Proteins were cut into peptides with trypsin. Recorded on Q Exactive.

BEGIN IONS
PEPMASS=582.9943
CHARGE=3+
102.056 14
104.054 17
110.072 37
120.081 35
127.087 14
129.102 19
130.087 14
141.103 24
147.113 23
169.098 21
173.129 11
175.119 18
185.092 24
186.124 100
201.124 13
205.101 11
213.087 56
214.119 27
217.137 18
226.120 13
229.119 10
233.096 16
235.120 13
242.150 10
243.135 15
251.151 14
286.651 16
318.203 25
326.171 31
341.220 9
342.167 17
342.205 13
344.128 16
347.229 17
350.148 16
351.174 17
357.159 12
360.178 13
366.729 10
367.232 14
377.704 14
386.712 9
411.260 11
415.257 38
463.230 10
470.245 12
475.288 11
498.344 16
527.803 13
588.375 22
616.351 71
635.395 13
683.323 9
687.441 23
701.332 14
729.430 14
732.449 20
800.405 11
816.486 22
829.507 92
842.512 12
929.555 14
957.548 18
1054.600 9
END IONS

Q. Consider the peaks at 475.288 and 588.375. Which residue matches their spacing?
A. Gap of 113.087 observed, consistent with residue mass 113.084 for leucine or isoleucine (L/I).

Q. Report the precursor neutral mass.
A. Multiplying (m/z − 1.00728) by 3 gives a neutral mass of 1745.961 Da.

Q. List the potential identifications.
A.
  ETHLHTVIEVLQSIK - confident

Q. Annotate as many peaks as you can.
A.
- 102.056: a1
- 110.072: imm(H)
- 129.102: y1-H2O
- 130.087: y1-NH3
- 147.113: y1
- 213.087: b2-H2O
- 341.220: internal-VLQ
- 342.205: internal-VIE
- 347.229: y3
- 350.148: b3-H2O
- 351.174: b6-H2O²⁺
- 360.178: b6²⁺
- 463.230: b4-H2O
- 475.288: y4
- 588.375: y5
- 687.441: y6
- 701.332: b6-H2O
- 800.405: b7-H2O
- 816.486: y7

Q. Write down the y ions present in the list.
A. y1, y3, y4, y5, y6 and y7.

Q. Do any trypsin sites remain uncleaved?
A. The peptide contains none.